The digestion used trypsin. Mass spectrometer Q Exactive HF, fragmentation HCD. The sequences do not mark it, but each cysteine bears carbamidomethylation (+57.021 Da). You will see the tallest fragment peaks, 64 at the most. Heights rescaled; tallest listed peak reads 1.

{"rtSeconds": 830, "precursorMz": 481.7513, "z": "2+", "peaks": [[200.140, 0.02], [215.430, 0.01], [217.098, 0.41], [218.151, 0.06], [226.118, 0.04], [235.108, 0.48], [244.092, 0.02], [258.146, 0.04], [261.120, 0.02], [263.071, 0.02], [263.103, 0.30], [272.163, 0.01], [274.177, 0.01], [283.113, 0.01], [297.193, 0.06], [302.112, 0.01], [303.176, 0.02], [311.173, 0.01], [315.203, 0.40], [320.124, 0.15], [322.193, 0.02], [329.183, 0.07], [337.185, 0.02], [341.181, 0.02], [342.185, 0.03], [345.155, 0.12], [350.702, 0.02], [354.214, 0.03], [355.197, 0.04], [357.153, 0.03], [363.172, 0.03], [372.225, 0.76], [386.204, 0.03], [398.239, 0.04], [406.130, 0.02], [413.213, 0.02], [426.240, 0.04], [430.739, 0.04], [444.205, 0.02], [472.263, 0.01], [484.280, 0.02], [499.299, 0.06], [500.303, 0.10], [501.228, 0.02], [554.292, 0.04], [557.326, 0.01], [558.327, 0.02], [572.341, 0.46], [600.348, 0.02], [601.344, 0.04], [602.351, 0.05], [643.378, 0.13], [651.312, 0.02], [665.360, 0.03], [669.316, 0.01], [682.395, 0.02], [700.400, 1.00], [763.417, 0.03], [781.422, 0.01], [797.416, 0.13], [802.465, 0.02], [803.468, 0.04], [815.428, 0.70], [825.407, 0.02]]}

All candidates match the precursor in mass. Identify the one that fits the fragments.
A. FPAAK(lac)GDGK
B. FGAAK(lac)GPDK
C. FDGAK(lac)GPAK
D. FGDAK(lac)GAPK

Option C, FDGAK(lac)GPAK. Series b and y, matched ions: 1 for A, 1 for B, 11 for C and 7 for D.

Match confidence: 0.90
Peak labels:
y2+	218.151
y3+	315.203
y4+	372.225
y5+	572.341
y6+	643.378
y6++	322.193
y7+	700.400
y7++	350.702
y8+	815.428
b2+	263.103
b3+	320.124
y2-H2O+	200.140
y3-H2O+	297.193
y4-H2O+	354.214
y4-NH3+	355.197
y8-H2O+	797.416
b3-H2O+	302.112
a2+	235.108
int GPA	226.118
int DGA	244.092
int K(lac)G	258.146
int AK(lac)	272.163
int GAK(lac)	329.183
int GAK(lac)G	386.204